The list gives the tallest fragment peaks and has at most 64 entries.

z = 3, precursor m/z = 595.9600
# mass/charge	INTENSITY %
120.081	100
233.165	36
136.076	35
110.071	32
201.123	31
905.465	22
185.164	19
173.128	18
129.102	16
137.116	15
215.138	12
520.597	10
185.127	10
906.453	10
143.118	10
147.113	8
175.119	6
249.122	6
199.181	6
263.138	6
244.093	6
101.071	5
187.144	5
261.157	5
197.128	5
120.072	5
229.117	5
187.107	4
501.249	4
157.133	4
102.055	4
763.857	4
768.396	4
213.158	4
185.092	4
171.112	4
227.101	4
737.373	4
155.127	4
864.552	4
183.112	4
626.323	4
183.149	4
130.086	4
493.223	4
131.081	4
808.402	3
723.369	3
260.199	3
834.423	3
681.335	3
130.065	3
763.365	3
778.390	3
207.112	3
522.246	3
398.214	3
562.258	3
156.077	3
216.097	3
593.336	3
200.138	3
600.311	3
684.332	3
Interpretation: FLFEN(deam)QTPAHVYYR
Estimated confidence: possible
Could also be: FLFENQ(deam)TPAHVYYR, possible
From protein: U2 snRNP-associated SURP motif-containing protein (U2SURP, O15042)
Assignments, assuming the first: 101.071 [immonium Q], 102.055 [immonium E], 110.071 [immonium H], 120.081 [immonium F], 136.076 [immonium Y], 175.119 [y1], 216.097 [int(N(deam)Q-CO)], 233.165 [a2], 244.093 [int(N(deam)Q)], 261.157 [b2], 263.138 [int(VY)], 501.249 [y3], 600.311 [y4], 737.373 [y5], 763.365 [y12++], 808.402 [y6], 905.465 [y7]

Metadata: Species: Homo sapiens. Experimental condition: material: formalin-fixed paraffin-embedded tumor tissue; clinical group: diffuse large B-cell lymphoma; mixed: patient tumor and super-SILAC cell line standard; extract: tryptic peptides, strong anion exchange fractionation. Digested with trypsin. Which fragmentation method? HCD.